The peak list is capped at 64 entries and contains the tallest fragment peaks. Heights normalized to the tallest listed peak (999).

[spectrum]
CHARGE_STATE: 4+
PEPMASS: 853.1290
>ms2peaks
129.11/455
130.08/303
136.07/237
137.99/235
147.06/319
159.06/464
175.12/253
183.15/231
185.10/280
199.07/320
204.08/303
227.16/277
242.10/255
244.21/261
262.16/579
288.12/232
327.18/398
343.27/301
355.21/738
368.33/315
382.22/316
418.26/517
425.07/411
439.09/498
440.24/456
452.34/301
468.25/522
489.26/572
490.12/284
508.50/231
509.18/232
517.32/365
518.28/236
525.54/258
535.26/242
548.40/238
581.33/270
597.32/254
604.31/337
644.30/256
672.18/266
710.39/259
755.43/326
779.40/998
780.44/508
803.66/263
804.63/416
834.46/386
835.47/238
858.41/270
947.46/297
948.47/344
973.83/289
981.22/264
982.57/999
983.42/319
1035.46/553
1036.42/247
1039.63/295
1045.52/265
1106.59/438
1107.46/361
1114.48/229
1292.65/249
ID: IPSGILES[+79.9663]PASEANPEGHNHWASSEQDAGVDK (confidence 0.75); IPSGILESPAS[+79.9663]EANPEGHNHWASSEQDAGVDK (confidence 0.20)
The site of the modification is ambiguous.
Protein match: GTPase-activating Rap/Ran-GAP domain-like protein 3 (Garnl3, Q3V0G7)
Protein positions: 982-1013
Precursor neutral mass: 3408.487 Da
Ion assignments (top candidate):
982.57  y18++
779.40  b8-H3PO4
355.21  b4
262.16  y2
489.26  y5
1035.46  y10
468.25  b5
418.26  y4
780.44  b8-H3PO4 isotope
159.06  immonium W
129.11  y1-H2O
1106.59  y11
1107.46  y11 isotope
948.47  y9
604.31  y6
147.06  y1
947.46  b10-H3PO4
1039.63  y19++
581.33  b6
1045.52  b10
244.21  y2-H2O
710.39  b7
1292.65  y12
1036.42  y10 isotope
183.15  a2
1114.48  b11-H2O

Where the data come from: Organism: Mus musculus. Run on Orbitrap Fusion Lumos. The fragment scans are low resolution (about ±0.5 m/z).